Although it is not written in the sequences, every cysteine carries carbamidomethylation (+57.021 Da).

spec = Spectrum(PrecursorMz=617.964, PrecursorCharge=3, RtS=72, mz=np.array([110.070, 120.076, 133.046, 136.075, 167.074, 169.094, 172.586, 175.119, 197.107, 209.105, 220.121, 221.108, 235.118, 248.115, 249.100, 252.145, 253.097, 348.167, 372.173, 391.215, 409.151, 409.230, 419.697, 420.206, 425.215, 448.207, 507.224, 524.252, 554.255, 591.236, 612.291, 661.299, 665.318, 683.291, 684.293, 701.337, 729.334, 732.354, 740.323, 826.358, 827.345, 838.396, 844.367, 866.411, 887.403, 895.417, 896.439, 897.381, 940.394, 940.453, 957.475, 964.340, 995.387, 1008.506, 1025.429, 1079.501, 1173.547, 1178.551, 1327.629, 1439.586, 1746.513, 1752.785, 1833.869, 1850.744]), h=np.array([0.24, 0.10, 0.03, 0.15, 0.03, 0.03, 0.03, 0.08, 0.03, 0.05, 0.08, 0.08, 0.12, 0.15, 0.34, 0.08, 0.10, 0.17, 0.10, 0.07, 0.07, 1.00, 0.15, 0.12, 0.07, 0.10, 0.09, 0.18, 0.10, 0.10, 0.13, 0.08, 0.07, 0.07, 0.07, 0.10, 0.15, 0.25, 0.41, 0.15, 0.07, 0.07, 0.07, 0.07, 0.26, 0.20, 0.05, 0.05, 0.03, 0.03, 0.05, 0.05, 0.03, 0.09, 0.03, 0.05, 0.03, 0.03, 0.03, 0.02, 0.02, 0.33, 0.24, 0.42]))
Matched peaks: {"110.070": "H immonium", "136.075": "Y immonium", "175.119": "y1", "209.105": "internal-AH", "235.118": "internal-PH", "248.115": "b2-H2O", "249.100": "b2-NH3", "348.167": "b3-NH3", "409.151": "internal-CTF", "409.230": "y3", "448.207": "y7++", "507.224": "y4-NH3", "524.252": "y4", "612.291": "parent-NH3+++", "732.354": "y6", "826.358": "b7-H2O", "827.345": "b7-NH3", "844.367": "b7", "895.417": "y7", "940.453": "b8-NH3", "957.475": "b8", "1008.506": "y8", "1173.547": "b10-H2O", "1327.629": "y11"}
First choice: QHVCTFALYAHDPHR
Posterior probability: 0.99
Modified residues: only the fixed ones
Elemental formula: C82H118N26O22S
Explained intensity: 49%
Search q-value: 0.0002
Measured neutral mass: 1850.870 Da
Order not shown by the fragments: Q1-C4, T5-A7, A10-H11, P13-H14

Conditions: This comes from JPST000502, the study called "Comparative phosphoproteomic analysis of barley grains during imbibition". The sample: organism: Hordeum vulgare; strain: Golden Promise; material: embryo; extract: phosphopeptide enrichment (HAMMOC, titania). Proteolysis: trypsin. MS/MS acquired on TripleTOF 5600.